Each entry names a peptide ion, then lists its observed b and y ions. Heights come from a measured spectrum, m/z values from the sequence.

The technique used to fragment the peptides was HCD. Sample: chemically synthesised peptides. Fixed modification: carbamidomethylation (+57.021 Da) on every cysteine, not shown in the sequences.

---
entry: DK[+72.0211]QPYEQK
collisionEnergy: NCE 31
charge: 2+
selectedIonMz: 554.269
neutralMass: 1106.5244
mzs: [147.113, 275.171, 316.150, 332.669, 396.698, 404.214, 444.209, 496.756, 541.262, 567.277, 664.330, 704.325, 792.389, 833.368, 961.426, 992.505]
intensities: [12, 21, 65, 1, 1, 11, 22, 1, 1, 10, 100, 2, 9, 1, 1, 1]
annotation: ["y1", "y2", "b2", "y5 2+", "y6 2+", "y3", "b3", "y7 2+", "b4", "y4", "y5", "b5", "y6", "b6", "b7", "y7"]

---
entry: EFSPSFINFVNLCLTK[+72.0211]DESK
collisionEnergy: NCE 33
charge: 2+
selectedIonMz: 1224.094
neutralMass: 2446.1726
mzs: [147.113, 234.145, 277.118, 461.203, 478.214, 678.330, 779.378, 808.388, 892.462]
intensities: [32, 21, 22, 12, 59, 59, 100, 15, 51]
annotation: ["y1", "y2", "b2", "b4", "y4", "y5", "y6", "b7", "y7"]

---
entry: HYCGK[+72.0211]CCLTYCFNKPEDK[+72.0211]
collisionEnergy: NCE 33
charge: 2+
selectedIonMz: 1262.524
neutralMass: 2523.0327
mzs: [110.071, 301.130, 334.161, 560.256]
intensities: [21, 44, 29, 100]
annotation: ["Imm-H", "b2", "y2", "y4"]

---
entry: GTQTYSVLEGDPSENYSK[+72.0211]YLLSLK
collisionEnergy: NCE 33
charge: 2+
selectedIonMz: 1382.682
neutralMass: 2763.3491
mzs: [147.113, 260.197, 287.135, 347.229, 388.183, 460.313, 573.397, 736.460, 1023.608, 1186.672, 1613.842, 1785.891]
intensities: [28, 23, 13, 56, 26, 35, 40, 35, 18, 17, 100, 34]
annotation: ["y1", "y2", "b3", "y3", "b4", "y4", "y5", "y6", "y8", "y9", "y13", "y15"]

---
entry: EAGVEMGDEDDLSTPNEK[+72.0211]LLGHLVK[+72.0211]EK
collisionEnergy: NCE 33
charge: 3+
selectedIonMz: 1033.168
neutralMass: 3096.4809
mzs: [147.113, 201.087, 258.108, 276.155, 357.177, 476.271, 486.219, 575.340, 688.424, 776.441, 824.967, 825.483, 875.491, 882.504, 919.007, 975.549, 995.588, 1090.576, 1108.672, 1155.097, 1241.121, 1306.642, 1308.789, 1648.927, 1749.974, 1837.007]
intensities: [12, 15, 69, 14, 31, 66, 13, 34, 26, 7, 91, 87, 31, 74, 30, 16, 51, 11, 30, 9, 17, 12, 26, 100, 18, 26]
annotation: ["y1", "b2", "b3", "y2", "b4", "y3", "b5", "y4", "y5", "y12 2+", "y13 2+", "y6", "y14 2+", "y7", "y15 2+", "y16 2+", "y8", "y18 2+", "y9", "y19 2+", "y21 2+", "y22 2+", "y10", "y13", "y14", "y15"]

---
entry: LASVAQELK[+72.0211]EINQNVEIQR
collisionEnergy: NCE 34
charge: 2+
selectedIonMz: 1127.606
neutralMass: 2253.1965
mzs: [175.119, 185.128, 272.160, 303.178, 371.229, 416.262, 545.304, 644.373, 699.367, 758.416, 886.474, 1000.517, 1113.601, 1242.644, 1442.760, 1555.844, 1684.886, 1812.945, 1883.982]
intensities: [45, 32, 23, 29, 10, 42, 56, 20, 18, 27, 20, 100, 84, 88, 79, 56, 32, 13, 15]
annotation: ["y1", "b2", "b3", "y2", "b4", "y3", "y4", "y5", "b7", "y6", "y7", "y8", "y9", "y10", "y11", "y12", "y13", "y14", "y15"]

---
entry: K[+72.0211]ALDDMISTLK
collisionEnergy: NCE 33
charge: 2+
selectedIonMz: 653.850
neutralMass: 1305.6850
mzs: [147.113, 260.197, 272.160, 361.245, 385.245, 430.215, 448.277, 500.271, 561.361, 615.298, 692.401, 746.339, 807.428, 859.423, 922.455, 946.455, 1035.539, 1047.503, 1106.576]
intensities: [14, 11, 54, 14, 32, 1, 43, 5, 12, 5, 16, 9, 22, 2, 53, 1, 100, 1, 52]
annotation: ["y1", "y2", "b2", "y3", "b3", "b7 2+", "y4", "b4", "y5", "b5", "y6", "b6", "y7", "b7", "y8", "b8", "y9", "b9", "y10"]

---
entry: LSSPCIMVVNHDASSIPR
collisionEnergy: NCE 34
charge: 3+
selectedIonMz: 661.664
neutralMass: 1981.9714
mzs: [175.119, 201.123, 272.172, 280.164, 288.155, 385.256, 441.725, 472.288, 498.746, 545.239, 548.281, 559.320, 597.815, 630.357, 663.335, 719.877, 745.384, 799.893, 848.419, 882.443, 891.935, 935.451, 996.486, 1095.554, 1194.623, 1325.663, 1438.747, 1598.778]
intensities: [34, 31, 38, 13, 5, 9, 28, 18, 24, 4, 38, 34, 35, 79, 81, 60, 87, 53, 67, 57, 16, 12, 97, 100, 53, 64, 19, 5]
annotation: ["y1", "b2", "y2", "y5 2+", "b3", "y3", "y8 2+", "y4", "y9 2+", "b5", "y10 2+", "y5", "y11 2+", "y6", "y12 2+", "y13 2+", "y7", "y14 2+", "y15 2+", "y8", "y16 2+", "y17 2+", "y9", "y10", "y11", "y12", "y13", "y14"]